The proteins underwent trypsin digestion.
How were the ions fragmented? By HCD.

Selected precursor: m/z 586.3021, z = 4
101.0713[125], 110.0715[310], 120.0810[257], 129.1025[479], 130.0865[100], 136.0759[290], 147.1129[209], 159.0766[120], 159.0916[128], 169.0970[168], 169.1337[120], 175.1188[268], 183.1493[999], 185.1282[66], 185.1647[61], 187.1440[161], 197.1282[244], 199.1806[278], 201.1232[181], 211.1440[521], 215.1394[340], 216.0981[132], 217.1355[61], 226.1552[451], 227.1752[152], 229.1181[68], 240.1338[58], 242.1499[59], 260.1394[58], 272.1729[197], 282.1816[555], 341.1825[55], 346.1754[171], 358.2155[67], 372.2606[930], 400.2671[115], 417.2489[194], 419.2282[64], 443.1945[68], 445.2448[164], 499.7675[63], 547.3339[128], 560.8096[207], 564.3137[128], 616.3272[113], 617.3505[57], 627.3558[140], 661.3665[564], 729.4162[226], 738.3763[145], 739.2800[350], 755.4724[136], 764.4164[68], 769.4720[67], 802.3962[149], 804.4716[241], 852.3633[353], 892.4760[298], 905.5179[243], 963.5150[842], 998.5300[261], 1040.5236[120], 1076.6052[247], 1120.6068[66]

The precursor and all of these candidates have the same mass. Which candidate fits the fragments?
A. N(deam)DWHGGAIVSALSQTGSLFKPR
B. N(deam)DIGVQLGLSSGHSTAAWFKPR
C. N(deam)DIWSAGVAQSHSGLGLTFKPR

N(deam)DWHGGAIVSALSQTGSLFKPR, listed as A. How many b and y ions does each candidate match? 11 for A, 5 for B and 4 for C.

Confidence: good
Explained peaks: imm(Q) 101.0713; imm(H) 110.0715; imm(F) 120.0810; imm(W) 159.0916; y1 175.1188; internal GAI 242.1499; y2 272.1729; y3 400.2671; y4 547.3339; y10 2+ 560.8096; y11 2+ 617.3505; b7 739.2800; y7 804.4716; b8 852.3633; y8 905.5179; y10 1120.6068